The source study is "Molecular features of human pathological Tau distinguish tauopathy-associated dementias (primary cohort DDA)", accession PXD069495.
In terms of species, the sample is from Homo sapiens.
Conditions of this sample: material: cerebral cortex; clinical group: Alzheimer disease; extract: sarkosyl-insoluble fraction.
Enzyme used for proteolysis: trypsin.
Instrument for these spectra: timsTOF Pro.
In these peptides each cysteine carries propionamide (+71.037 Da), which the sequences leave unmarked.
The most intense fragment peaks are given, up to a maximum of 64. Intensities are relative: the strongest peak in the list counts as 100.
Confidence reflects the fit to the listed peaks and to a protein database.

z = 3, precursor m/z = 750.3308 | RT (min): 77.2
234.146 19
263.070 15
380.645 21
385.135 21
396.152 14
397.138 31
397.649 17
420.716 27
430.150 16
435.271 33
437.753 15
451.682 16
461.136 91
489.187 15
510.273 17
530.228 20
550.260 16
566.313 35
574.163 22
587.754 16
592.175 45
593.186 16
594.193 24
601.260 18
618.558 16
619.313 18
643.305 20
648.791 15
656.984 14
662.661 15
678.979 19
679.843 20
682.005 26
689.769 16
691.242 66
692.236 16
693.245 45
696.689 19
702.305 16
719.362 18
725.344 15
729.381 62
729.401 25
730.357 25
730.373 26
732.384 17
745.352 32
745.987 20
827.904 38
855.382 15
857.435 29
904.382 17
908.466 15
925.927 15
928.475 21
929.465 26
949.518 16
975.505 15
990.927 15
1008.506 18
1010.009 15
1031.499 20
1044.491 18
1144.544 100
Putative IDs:
  (+27.99)-DMGEMVTQGQTDAQYMFLR, 0.90
Calculated mass: 2247.9599 Da
Error: +4.8 ppm
Explained intensity: 34%
Bond coverage: 9 of 18
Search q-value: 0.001
From protein: Spectrin beta chain, non-erythrocytic 1 (SPTBN1, Q01082)
Residues whose order the peaks leave open: D1-E4, T7-Q10, T11-D12, F17-R19
Annotation:
435.27  y3
461.14  b4
566.31  y4
574.16  b5-18
592.18  b5
691.24  b6
729.38  y5
857.44  y6
928.48  y7
1044.49  y18-18^2
1144.54  y9